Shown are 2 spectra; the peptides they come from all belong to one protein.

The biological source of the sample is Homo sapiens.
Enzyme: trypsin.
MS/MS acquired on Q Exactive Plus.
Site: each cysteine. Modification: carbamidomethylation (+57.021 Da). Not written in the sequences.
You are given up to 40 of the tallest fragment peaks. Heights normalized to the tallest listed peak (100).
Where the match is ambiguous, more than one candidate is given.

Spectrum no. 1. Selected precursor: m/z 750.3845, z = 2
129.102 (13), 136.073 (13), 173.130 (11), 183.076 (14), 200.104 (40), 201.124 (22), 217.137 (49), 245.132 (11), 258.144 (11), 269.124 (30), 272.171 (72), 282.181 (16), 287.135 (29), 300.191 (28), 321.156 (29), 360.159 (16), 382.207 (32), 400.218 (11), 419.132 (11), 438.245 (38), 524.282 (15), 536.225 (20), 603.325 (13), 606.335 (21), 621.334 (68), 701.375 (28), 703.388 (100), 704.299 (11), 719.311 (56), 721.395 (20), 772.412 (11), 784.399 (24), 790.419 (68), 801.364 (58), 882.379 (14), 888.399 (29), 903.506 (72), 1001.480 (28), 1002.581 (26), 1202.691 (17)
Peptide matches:
1) AQSLVISPPAPS[+79.9663]PR, probability 99%
Matched peaks: 183.076 [b2-NH3], 200.104 [b2], 201.124 [int. SL], 269.124 [b3-H2O], 272.171 [y2], 282.181 [int. SLV-H2O], 287.135 [b3], 300.191 [int. SLV], 382.207 [b4-H2O], 400.218 [b4], 438.245 [y4-H3PO4], 536.225 [y4], 606.335 [y6-H3PO4], 703.388 [y7-H3PO4], 790.419 [y8-H3PO4], 801.364 [y7], 888.399 [y8], 903.506 [y9-H3PO4], 1001.480 [y9], 1002.581 [y10-H3PO4], 1202.691 [y12-H3PO4]

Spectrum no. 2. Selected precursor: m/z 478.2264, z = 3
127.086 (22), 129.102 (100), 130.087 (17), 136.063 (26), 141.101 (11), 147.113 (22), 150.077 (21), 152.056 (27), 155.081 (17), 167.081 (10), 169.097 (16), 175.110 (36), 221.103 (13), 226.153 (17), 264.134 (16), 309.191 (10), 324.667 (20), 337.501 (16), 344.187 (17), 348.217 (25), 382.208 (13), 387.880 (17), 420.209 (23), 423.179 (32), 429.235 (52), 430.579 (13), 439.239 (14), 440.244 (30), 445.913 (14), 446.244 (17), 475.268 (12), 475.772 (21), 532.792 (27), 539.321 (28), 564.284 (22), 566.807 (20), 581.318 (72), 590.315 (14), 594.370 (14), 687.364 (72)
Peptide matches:
1) AMHT[+79.9663]PKPAVSGEK, probability 99%
Matched peaks: 129.102 [y1-H2O], 130.087 [y1-NH3], 147.113 [y1], 324.667 [b6-H3PO4^2+], 344.187 [y7^2+], 420.209 [y4], 423.179 [b4-H3PO4], 566.807 [y11-H3PO4^2+], 590.315 [y6], 687.364 [y7]

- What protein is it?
  Proliferation marker protein Ki-67 (MKI67, P46013).